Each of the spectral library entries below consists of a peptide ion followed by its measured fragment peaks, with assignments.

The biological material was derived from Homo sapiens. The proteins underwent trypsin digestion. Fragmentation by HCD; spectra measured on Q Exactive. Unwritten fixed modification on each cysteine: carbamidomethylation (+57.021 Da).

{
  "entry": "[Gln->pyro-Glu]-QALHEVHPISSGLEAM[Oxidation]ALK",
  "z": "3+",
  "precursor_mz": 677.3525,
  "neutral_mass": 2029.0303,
  "mass": [104.053,110.072,120.081,129.103,130.087,136.076,147.113,155.082,171.149,175.087,182.093,183.149,199.144,200.103,211.145,249.159,260.197,277.154,298.176,331.234,366.178,385.208,385.702,399.207,399.697,405.223,433.220,448.226,462.275,490.275,490.771,504.764,539.280,548.280,562.262,608.831,611.301,620.310,633.336,656.349,660.340,661.331,671.688,672.021,741.373,755.385,768.385,770.398,776.393,776.889,785.401,797.394,798.390,832.456,848.451,919.474,920.491,935.473,958.521,1006.529,1007.516,1022.522,1023.509,1216.657],
  "RelativeIntensity": [12,79,5,35,27,34,39,13,22,10,10,100,5,11,22,19,23,5,13,12,19,5,30,9,42,13,27,16,5,12,86,13,11,5,49,9,9,21,6,9,11,61,10,26,36,5,12,29,10,30,13,10,78,5,5,5,5,11,38,34,15,36,17,16],
  "label": ["Imm-M","Imm-H","","y1-H2O","y1-NH3","","y1","a2","","","","internal-PI-CO","","","internal-PI","","y2","","internal-PIS","y3","internal-HEV","internal-PISS","","","b7++","a4","b4","b8++","","","","b9++","b10-H2O++","b10++","b5","","b12-H2O++","b12++","a6","","y6-H2O","b6","","","b14++","","b15-NH3++","a7","","b15++","","","b7","","y8","","","","y10-CH4SO","","","y10","",""]
}
Conf.: near certain, 99%